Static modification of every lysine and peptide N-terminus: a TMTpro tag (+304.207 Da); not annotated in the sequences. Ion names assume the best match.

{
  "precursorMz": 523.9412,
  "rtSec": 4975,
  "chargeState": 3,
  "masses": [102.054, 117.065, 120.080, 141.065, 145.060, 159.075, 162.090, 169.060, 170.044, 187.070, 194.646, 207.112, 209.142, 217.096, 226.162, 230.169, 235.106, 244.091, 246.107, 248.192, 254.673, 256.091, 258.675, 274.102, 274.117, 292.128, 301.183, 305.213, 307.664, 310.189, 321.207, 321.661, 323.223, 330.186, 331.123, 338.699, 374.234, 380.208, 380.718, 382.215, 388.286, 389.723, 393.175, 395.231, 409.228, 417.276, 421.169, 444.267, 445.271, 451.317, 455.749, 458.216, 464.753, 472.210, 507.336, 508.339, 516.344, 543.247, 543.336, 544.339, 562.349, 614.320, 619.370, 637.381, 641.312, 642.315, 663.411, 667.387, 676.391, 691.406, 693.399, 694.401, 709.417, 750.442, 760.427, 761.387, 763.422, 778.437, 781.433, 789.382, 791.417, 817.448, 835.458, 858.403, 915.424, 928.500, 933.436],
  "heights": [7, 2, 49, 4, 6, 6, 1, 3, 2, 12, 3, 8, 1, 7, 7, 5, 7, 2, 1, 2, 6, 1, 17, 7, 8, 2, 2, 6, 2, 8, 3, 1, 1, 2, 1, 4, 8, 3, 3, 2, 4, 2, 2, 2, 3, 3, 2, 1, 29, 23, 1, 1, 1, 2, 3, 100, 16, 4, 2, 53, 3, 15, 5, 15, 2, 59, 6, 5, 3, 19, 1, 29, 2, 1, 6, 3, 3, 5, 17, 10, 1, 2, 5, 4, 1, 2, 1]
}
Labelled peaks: 451.317 [y1], 226.162 [y1++], 508.339 [y2], 254.673 [y2++], 637.381 [y3], 694.401 [y4], 781.433 [y5], 928.500 [y6], 464.753 [y6++], 472.210 [b1], 543.247 [b2], 642.315 [b3], 789.382 [b4], 933.436 [b6], 619.370 [y3-H2O], 310.189 [y3-H2O++], 676.391 [y4-H2O], 338.699 [y4-H2O++], 763.422 [y5-H2O], 382.215 [y5-H2O++], 455.749 [y6-H2O++], 445.271 [b2-H3PO4], 544.339 [b3-H3PO4], 691.406 [b4-H3PO4], 778.437 [b5-H3PO4], 858.403 [b5-H2O], 835.458 [b6-H3PO4], 915.424 [b6-H2O], 614.320 [a3], 761.387 [a4], 117.065 [internal SG-CO], 145.060 [internal SG], 159.075 [internal GE-CO], 169.060 [internal GE-H2O], 187.070 [internal GE], 207.112 [internal FS-CO], 217.096 [internal FS-H2O], 235.106 [internal FS], 244.091 [internal GEG], 256.091 [internal SGE-H2O], 274.102 [internal SGE], 274.117 [internal FSG-H2O], 292.128 [internal FSG], 331.123 [internal SGEG], 421.169 [internal FSGE], 102.054 [imm. E], 120.080 [imm. F], 305.213 [cleaved tag]
Top candidate: S(ph)AVFSGEGK
Estimated probability: 99%
Modifications: phosphorylation on S1
Error: -5.0 ppm
Share of listed intensity explained: 82%
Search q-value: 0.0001

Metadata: The protein sample was treated with trypsin for digestion. Frag. method: HCD.